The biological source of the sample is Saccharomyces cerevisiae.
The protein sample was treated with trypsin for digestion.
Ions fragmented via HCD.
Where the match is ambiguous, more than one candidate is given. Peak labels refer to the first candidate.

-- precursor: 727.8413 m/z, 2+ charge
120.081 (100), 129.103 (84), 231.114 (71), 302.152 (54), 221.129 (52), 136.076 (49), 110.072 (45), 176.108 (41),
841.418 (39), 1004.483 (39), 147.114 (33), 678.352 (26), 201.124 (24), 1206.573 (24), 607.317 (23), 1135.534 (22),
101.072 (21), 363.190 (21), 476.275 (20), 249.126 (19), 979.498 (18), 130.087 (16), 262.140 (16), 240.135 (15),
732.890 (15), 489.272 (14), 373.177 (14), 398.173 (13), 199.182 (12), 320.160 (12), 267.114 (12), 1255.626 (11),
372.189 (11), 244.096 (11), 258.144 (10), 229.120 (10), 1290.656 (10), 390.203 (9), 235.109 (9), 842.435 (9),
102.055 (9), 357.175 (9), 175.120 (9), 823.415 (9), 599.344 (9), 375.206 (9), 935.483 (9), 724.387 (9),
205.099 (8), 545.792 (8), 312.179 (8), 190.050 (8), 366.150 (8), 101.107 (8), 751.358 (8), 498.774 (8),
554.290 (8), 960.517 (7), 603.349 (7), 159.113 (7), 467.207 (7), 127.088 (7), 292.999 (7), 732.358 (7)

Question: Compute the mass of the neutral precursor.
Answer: Evaluating 2 × (m/z − 1.00728) gives 1453.668 Da.

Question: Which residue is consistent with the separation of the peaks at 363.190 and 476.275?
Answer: Observed difference: 113.085. Matching residue: leucine or isoleucine (L/I). Residue mass: 113.084.

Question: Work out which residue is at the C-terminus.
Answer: Lysine, written K.

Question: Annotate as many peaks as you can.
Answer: 147.114 y(1) +K; 363.190 y(3) +SE; 476.275 y(4) +L; 607.317 y(5) +M; 678.352 y(6) +A; 841.418 y(7) +Y; 1004.483 y(8) +Y; 1135.534 y(9) +M; 1206.573 y(10) +A; 249.126 b(2) +FT; 320.160 b(3) +A; 129.103 y(1)-18; 130.087 y(1)-17; 258.144 y(2)-18; 823.415 y(7)-18; 231.114 b(2)-18; 302.152 b(3)-18; 221.129 a(2); 201.124 LS internal; 235.109 YA internal; 366.150 AMY internal; 398.173 YYA internal; 101.107 imm(K); 102.055 imm(E); 120.081 imm(F); 136.076 imm(Y)

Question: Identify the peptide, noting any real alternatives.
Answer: FTAMYYAMLSEK
Confidence: 99%

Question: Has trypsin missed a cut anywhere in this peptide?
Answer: No missed cleavages.

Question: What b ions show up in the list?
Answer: b2 and b3.

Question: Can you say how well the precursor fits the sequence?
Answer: The expected m/z is 727.8384, making the error +4.0 ppm.

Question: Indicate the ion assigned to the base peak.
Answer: m/z 120.081 is labelled imm(F), which refers to the immonium ion of phenylalanine.